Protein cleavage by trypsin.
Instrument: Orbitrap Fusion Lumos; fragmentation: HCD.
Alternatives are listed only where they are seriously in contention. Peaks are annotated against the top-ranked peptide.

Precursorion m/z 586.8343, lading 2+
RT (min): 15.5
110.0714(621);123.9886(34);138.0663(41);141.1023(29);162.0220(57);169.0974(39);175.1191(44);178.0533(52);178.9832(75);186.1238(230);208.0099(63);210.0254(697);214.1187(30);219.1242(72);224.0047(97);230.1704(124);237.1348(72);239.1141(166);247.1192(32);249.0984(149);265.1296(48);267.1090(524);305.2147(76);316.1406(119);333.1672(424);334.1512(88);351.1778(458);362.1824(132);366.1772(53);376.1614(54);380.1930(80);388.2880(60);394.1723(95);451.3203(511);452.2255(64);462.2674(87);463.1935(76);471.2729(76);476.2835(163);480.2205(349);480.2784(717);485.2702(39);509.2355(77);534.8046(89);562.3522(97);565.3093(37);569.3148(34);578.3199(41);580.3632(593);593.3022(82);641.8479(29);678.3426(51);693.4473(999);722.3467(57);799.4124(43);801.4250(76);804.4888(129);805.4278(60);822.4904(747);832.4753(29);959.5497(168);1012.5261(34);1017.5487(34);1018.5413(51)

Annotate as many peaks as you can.
451.3203 [y1+ +K(tmtpro)] | 580.3632 [y2+ +E] | 693.4473 [y3+ +L] | 822.4904 [y4+ +E] | 959.5497 [y5+ +H] | 480.2784 [y5++] | 214.1187 [b2+ +NV] | 351.1778 [b3+ +H] | 480.2205 [b4+ +E] | 593.3022 [b5+ +L] | 722.3467 [b6+ +E] | 562.3522 [y2-H2O+] | 471.2729 [y5-H2O++] | 333.1672 [b3-H2O+] | 334.1512 [b3-NH3+] | 463.1935 [b4-NH3+] | 186.1238 [a2+] | 452.2255 [a4+] | 565.3093 [a5+] | 578.3199 [precursor-NH3++] | 237.1348 [VH internal] | 239.1141 [HE-CO internal] | 249.0984 [HE-H2O internal] | 267.1090 [HE internal] | 362.1824 [HEL-H2O internal] | 366.1772 [VHE internal] | 380.1930 [HEL internal] | 509.2355 [HELE internal] | 110.0714 [imm H] | 305.2147 [tag ion]

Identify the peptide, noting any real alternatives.
1. NVHELEK(tmtpro) (98%)

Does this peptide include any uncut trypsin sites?
No.

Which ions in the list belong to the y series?
y1, y2, y3, y4 and y5.

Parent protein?
Myosin-6 (Myh6, Q02566), residues 1524 to 1530 (not unique: other genes encoding it, 2).

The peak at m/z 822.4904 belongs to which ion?
The ion y4+ accounts for m/z 822.4904: the last 4 residues (ELEK), charge 1+.